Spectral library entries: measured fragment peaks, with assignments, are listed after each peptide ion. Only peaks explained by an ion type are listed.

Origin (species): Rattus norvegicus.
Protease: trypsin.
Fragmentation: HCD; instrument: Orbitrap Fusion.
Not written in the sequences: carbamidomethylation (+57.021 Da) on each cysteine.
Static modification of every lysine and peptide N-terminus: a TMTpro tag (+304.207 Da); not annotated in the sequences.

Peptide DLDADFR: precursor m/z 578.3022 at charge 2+
120.081 7 immonium F
157.108 1 y1-18
158.092 6 y1-17
175.119 17 y1
302.098 1 internal-DAD
304.177 1 y2-18
305.161 8 y2-17
305.214 3 cleaved tag
322.187 100 y2
420.188 1 y3-17
420.241 7 b1
508.251 13 y4
533.325 2 b2
648.352 8 b3
719.389 3 b4
736.362 10 y6
834.416 15 b5
Confidence in the match: very high

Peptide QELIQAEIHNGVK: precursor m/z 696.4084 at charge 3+
201.087 6 internal-AE
242.150 13 internal-IQ
251.150 10 internal-IH
252.109 20 internal-HN
305.214 19 cleaved tag
329.145 11 internal-QAE
408.199 6 internal-HNGV
421.246 15 y5-17^2
429.759 32 y5^2
433.273 24 b1
451.320 74 y1
550.388 14 y2
562.315 59 b2
607.410 56 y3
647.406 8 a3
675.399 100 b3
704.426 15 y4-17
721.452 64 y4
732.394 7 b10-17^2
788.483 68 b4
841.486 9 y5-17
858.511 32 y5
916.542 29 b5
971.597 6 y6
987.578 26 b6
1088.623 6 a7
1116.621 54 b7
1229.704 18 b8
1282.707 6 y9-17
Confidence in the match: very high

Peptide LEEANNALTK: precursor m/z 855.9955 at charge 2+
305.215 91 cleaved tag
390.304 41 a1
418.299 68 b1
451.320 100 y1
519.346 17 a2
547.341 58 b2
552.367 79 y2
648.389 18 a3
665.451 44 y3
676.383 35 b3
736.488 22 y4
747.421 30 b4
847.484 21 prec-17^2
850.534 24 y5
861.464 26 b5
964.576 11 y6
975.505 36 b6
1046.544 62 b7
1159.627 35 b8
1164.653 11 y8
1293.694 15 y9
Confidence in the match: very high